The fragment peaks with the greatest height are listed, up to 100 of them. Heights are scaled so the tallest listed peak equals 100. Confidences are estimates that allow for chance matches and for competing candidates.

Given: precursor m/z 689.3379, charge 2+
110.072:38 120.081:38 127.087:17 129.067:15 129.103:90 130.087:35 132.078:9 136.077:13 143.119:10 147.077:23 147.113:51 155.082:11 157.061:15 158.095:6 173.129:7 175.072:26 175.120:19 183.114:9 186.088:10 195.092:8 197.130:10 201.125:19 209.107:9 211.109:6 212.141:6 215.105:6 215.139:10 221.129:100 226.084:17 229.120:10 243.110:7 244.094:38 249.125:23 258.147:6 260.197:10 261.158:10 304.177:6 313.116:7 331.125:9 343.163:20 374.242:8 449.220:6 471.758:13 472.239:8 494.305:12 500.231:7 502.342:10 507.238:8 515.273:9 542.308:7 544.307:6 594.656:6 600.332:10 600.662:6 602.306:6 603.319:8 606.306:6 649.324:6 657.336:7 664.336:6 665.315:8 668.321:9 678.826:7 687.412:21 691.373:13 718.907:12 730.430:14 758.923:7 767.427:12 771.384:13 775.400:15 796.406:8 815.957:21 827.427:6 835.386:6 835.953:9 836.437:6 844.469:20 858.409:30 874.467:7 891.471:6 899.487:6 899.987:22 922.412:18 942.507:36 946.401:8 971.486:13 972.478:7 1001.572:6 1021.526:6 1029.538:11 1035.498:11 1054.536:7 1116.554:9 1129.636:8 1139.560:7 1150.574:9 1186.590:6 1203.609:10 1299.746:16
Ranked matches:
#1 SSSSSPDHVSFIK (0.99)
Formula: C59H92N16O22
Theoretical neutral mass: 1376.6572 Da
Mass error: +2.9 ppm
Explained intensity: 35%
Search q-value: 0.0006
Cleavage: one end was not made by the enzyme
Residues whose order the peaks leave open: P6-D7, H8-V9, S10-F11
Peak labels: 110.072 immonium H; 120.081 immonium F; 129.103 y1-H2O; 130.087 y1-NH3; 147.077 a2; 147.113 y1; 157.061 b2-H2O; 175.072 b2; 244.094 b3-H2O; 260.197 y2; 331.125 b4-H2O; 471.758 y8^2+; 494.305 y4; 515.273 y9^2+; 602.306 y11^2+; 730.430 y6; 942.507 y8; 1029.538 y9; 1186.590 y11-NH3; 1203.609 y11

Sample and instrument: Digest: trypsin. Fragmentation used: HCD.